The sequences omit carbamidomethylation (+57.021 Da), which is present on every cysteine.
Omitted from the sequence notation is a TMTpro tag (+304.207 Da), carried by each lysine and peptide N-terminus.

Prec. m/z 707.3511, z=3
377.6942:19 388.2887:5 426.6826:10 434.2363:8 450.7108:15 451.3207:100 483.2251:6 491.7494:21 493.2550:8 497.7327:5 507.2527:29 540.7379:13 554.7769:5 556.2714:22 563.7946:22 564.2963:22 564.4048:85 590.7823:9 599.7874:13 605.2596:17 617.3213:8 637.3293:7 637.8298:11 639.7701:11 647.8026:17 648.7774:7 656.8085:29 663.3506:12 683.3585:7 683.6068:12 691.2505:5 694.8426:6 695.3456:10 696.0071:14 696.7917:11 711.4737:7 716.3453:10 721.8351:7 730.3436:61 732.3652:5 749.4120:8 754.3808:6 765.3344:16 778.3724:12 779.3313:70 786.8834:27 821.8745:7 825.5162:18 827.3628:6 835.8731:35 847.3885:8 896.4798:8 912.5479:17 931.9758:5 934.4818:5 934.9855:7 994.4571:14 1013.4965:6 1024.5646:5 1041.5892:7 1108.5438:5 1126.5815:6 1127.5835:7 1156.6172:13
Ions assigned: 451.3207 (y1) | 732.3652 (y3) | 847.3885 (y4) | 994.4571 (y5) | 497.7327 (y5^2) | 450.7108 (b5^2) | 1013.4965 (b6) | 507.2527 (b6^2) | 1126.5815 (b7) | 563.7946 (b7^2) | 637.3293 (b8^2) | 694.8426 (b9^2) | 749.4120 (y4-H3PO4) | 896.4798 (y5-H3PO4) | 716.3453 (y9-NH3^2) | 564.2963 (b7^2 M+1) | 637.8298 (b8^2 M+1) | 695.3456 (b9^2 M+1) | 1127.5835 (b7 M+1)
Best hit: HDDNNIIFDS(ph)NK
Confidence: 98%
Precursor mass error: +3.9 ppm
Bonds covered: 6 of 11
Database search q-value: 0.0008
From protein: GTPase-activating protein, putative (PF3D7_1405100, Q8IM43)
Position in protein: 695-706
Taxon: Plasmodium falciparum
Order not shown by the fragments: H1-N5, S10-N11

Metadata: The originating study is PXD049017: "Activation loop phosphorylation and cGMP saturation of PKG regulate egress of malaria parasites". The sample originates from Plasmodium falciparum 3D7. Saponin-lysed schizonts, urea extraction, LysC/trypsin digestion, TMTpro 18-plex labelling, SMOAC (TiO2 and Fe-NTA) phosphopeptide enrichment, high-pH reversed-phase fractionation; nanoLC on 50 cm EASY-Spray column, Orbitrap DDA with HCD MS2 and SPS MS3. The sample: strain: 3D7; material: schizonts; treatment: compound 2 for 2 h then washout for 15 min; extract: phosphopeptides (SMOAC TiO2 and Fe-NTA), high pH reversed-phase fraction; tmt mix: PKG-GFP control, pkg T695A and pkg T695E lines (rapamycin treated), 3 biological x 2 technical replicates; fraction: 4. Digestion protease: trypsin. Instrument used: Orbitrap Eclipse. Fragmentation used: CID.